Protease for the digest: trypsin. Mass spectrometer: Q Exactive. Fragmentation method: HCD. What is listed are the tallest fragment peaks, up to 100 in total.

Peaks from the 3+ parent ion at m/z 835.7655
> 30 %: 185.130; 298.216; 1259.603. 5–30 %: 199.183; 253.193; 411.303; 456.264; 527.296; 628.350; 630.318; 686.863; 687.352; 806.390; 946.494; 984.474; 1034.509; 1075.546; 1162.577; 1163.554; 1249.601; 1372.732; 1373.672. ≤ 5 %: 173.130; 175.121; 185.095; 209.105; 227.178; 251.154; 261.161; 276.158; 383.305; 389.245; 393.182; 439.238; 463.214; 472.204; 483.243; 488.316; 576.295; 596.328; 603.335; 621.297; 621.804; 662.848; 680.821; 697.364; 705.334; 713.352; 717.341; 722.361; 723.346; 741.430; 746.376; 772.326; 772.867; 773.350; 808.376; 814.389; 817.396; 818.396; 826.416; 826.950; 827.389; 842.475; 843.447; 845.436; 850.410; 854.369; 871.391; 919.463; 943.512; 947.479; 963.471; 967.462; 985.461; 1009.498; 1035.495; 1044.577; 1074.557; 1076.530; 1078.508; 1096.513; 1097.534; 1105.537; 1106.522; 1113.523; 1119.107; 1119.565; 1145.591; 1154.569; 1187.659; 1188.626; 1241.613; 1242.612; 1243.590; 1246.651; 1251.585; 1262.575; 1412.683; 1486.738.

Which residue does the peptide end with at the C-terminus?
Arginine, R.

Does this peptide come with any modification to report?
No modification to report.

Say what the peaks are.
{"175.121": "y1", "251.154": "b2", "439.238": "y4-NH3", "456.264": "y4", "472.204": "int. LQDD", "527.296": "y5", "621.297": "b11-H2O++", "621.804": "b11-H2O++ iso1", "628.350": "y6", "680.821": "b12++", "705.334": "b6-NH3", "722.361": "b6", "741.430": "y7", "772.867": "b14-H2O++", "773.350": "b14-NH3++", "818.396": "b7-NH3", "827.389": "y16-NH3++", "842.475": "y8", "943.512": "y9", "1009.498": "b9", "1044.577": "y10", "1078.508": "b10-H2O", "1096.513": "b10", "1119.565": "y21-NH3++", "1241.613": "b11-H2O", "1242.612": "b11-H2O iso1", "1246.651": "y12", "1259.603": "b11"}

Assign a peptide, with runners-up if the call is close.
HLLQDDISSSYTTTTTITAPPSR, 0.99

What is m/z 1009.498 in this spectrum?
The peak at m/z 1009.498 is b9: the first 9 residues (HLLQDDISS), charge 1+.